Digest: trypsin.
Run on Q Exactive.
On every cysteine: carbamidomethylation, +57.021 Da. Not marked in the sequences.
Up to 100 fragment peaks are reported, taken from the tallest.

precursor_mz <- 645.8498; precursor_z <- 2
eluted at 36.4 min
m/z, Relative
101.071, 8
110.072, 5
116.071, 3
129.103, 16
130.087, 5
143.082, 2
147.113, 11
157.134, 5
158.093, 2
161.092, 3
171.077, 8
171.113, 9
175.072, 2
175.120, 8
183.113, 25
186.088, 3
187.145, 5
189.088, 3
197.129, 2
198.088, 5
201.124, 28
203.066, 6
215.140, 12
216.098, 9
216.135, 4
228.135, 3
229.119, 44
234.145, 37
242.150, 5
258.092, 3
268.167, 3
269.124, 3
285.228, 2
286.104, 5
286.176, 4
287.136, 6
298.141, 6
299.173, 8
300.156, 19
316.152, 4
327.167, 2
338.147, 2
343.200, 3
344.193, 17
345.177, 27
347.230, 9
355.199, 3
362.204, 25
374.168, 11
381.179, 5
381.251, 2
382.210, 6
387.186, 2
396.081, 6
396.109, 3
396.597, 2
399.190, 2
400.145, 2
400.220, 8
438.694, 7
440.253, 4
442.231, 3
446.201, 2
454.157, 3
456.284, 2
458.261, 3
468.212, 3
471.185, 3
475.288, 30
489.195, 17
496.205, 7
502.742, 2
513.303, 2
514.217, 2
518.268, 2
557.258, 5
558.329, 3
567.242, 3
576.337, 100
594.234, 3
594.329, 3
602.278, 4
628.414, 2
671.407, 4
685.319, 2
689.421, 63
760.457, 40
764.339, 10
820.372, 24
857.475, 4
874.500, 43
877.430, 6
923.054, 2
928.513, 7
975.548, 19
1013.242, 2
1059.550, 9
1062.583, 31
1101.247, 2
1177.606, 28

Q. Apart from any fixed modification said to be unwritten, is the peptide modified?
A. Nope.

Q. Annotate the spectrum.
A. y1 +K at 147.113, y2 +S at 234.145, y3 +Q at 362.204, y4 +L at 475.288, y5 +T at 576.337, y6 +I at 689.421, y7 +A at 760.457, y8 +N at 874.500, y9 +T at 975.548, y10 +S at 1062.583, y11 +D at 1177.606, b2 +ID at 229.119, b3 +S at 316.152, b6 +TNA at 602.278, y1-H2O at 129.103, y1-NH3 at 130.087, y2-H2O at 216.135, y3-H2O at 344.193, y3-NH3 at 345.177, y4-NH3 at 458.261, y5-H2O at 558.329, y6-H2O at 671.407, y8-NH3 at 857.475, b3-H2O at 298.141, b4-H2O at 399.190, b5-NH3 at 514.217, a2 at 201.124, internal NA-CO at 158.093, internal ST-CO at 161.092, internal ST-H2O at 171.077, internal DS-CO at 175.072, internal NA at 186.088, internal IT-CO at 187.145, internal ST at 189.088, internal IT-H2O at 197.129, internal TN-H2O at 198.088, internal DS at 203.066, internal IT at 215.140, internal TN at 216.098, internal LQ at 242.150, internal AIT-H2O at 268.167, internal TNA-H2O at 269.124, internal AIT at 286.176, internal TNA at 287.136, internal NAI at 299.173, internal TLQ at 343.200, internal STNA at 374.168, internal TNAI at 400.220, internal ITLQ at 456.284, imm Q at 101.071

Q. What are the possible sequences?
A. IDSTNAITLQSK
Match probability: 0.99

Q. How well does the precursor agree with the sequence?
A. The calculated m/z is 645.8486, so the error is +1.8 ppm.